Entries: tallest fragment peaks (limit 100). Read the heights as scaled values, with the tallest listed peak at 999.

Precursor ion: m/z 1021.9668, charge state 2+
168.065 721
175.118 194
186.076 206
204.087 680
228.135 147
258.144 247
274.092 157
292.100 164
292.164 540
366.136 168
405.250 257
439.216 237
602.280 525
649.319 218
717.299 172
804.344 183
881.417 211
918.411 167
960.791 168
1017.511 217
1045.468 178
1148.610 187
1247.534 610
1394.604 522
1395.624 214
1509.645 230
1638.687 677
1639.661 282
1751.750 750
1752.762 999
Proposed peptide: YKLQ[Deamidated]DFSDQLSDYYEK
Reliability: 99%
Also possible: none
PTMs: deamidation on Q4; Calculated monoisotopic mass: 2041.9157 Da; Precursor error: +1.7 ppm; Explained intensity: 62%; Cleavages seen: 10 of 15; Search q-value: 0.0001; Protein: Apolipoprotein B-100 (APOB, P04114); Residues: 4497-4512; Protein's organism: Homo sapiens; Measured neutral mass: 2041.919 Da; Order not fixed by the main ion series: Y1-K2, S7-D8, Q9-L10, Y14-K16
Interpreted peaks: 258.144: y2-H2O+; 292.164: b2+; 405.250: b3+; 439.216: y3+; 602.280: y4+; 649.319: b5+; 717.299: y5+; 804.344: y6+; 1045.468: y8+; 1247.534: y10+; 1394.604: y11+; 1509.645: y12+; 1638.687: y13+; 1751.750: y14+; 1752.762: y14+ M+1

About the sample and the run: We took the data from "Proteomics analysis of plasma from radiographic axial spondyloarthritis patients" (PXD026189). Organism of origin: Homo sapiens. The sample: material: depleted plasma; treatment: adalimumab; clinical group: axial spondyloarthritis, non-responder. Proteins were proteolysed with trypsin. Instrument of acquisition: Q Exactive HF.